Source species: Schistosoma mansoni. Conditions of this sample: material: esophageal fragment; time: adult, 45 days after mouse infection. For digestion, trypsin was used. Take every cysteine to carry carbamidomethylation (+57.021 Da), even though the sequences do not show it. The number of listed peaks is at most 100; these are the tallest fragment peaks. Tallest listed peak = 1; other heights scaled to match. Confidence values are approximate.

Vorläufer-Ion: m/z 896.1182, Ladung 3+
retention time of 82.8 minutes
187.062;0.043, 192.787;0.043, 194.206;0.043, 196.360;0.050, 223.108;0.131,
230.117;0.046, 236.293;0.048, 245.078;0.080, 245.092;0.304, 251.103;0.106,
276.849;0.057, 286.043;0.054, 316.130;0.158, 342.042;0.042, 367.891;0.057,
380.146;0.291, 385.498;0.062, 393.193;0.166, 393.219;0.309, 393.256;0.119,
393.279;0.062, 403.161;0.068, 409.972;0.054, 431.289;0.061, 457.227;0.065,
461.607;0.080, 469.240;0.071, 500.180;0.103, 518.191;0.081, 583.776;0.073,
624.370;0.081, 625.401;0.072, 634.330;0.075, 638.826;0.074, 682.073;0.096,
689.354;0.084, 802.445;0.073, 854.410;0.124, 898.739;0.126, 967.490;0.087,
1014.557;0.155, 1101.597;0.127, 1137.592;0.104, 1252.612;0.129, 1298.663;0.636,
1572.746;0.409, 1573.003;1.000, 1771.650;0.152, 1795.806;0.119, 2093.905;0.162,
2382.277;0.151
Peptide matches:
1) FN[-17.0265]ASDITEVVFEHLSPAIDKDSIR: 40%
Observed mass: 2685.333 Da
Annotation: 245.092 b2; 316.130 b3; 403.161 b4; 500.180 b5-H2O; 518.191 b5; 1014.557 y9; 1101.597 y10